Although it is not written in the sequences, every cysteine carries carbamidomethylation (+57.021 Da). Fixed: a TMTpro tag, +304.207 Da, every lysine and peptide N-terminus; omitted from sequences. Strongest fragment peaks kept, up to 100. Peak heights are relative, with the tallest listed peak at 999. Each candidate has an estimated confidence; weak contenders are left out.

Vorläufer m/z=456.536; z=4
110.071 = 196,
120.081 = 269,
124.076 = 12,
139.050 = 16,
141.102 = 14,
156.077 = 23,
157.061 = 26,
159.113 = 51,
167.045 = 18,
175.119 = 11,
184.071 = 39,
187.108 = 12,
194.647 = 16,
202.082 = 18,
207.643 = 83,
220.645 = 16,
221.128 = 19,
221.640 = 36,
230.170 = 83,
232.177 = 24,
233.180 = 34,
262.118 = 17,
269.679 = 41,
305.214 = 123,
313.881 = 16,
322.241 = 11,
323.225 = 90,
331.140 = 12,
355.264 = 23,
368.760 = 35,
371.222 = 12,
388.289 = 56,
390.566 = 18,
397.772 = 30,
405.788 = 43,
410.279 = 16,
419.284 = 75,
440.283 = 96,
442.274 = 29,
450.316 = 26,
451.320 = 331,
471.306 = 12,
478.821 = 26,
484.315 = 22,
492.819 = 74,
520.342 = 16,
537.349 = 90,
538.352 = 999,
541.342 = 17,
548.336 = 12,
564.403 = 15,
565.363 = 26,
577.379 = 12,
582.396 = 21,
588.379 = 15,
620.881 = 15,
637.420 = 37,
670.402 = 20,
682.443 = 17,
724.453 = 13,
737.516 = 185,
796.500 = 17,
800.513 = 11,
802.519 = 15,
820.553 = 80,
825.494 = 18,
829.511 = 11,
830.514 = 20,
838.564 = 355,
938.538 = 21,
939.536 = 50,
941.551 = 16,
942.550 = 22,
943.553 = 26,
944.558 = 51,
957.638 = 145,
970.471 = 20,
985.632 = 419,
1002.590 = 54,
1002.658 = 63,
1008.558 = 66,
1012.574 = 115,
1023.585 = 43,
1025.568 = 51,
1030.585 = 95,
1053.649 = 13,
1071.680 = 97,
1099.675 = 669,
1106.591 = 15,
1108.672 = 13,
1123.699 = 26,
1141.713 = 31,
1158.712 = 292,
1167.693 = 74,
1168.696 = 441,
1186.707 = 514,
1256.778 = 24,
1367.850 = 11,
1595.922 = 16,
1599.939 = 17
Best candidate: KTFNSVSK
Confidence in the match: 0.99
Close rivals: none
Intensity explained: 66%; Backbone bonds with an ion: 7 of 7; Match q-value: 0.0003; Neutral mass: 1822.115 Da; Order not shown by the fragments: none
Marked peaks:
  120.081 imm. F
  159.113 internal SV-CO
  184.071 internal NS-H2O
  187.108 internal SV
  202.082 internal NS
  262.118 internal FN
  269.679 y2 2+
  305.214 tag ion
  451.320 y1
  484.315 b3-H2O 2+
  520.342 y2-H2O
  538.352 y2
  637.420 y3
  724.453 y4
  737.516 b1
  820.553 b2-H2O
  838.564 b2
  957.638 a3
  985.632 b3
  1071.680 a4
  1099.675 b4
  1158.712 a5
  1168.696 b5-H2O
  1186.707 b5

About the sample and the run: The sample was obtained from Rattus norvegicus. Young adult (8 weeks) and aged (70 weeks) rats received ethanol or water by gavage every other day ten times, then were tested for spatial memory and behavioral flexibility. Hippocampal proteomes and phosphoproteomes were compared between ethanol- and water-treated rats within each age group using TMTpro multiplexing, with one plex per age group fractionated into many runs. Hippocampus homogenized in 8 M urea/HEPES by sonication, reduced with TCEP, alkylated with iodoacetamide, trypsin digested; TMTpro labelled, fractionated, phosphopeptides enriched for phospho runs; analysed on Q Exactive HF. Sample details: material: hippocampus; time: young adult (8 weeks old at start); tmt mix: ethanol gavage and water gavage rats; fraction: 21. Peptides were produced with trypsin as the protease. Measurements were performed with Q Exactive HF as the instrument.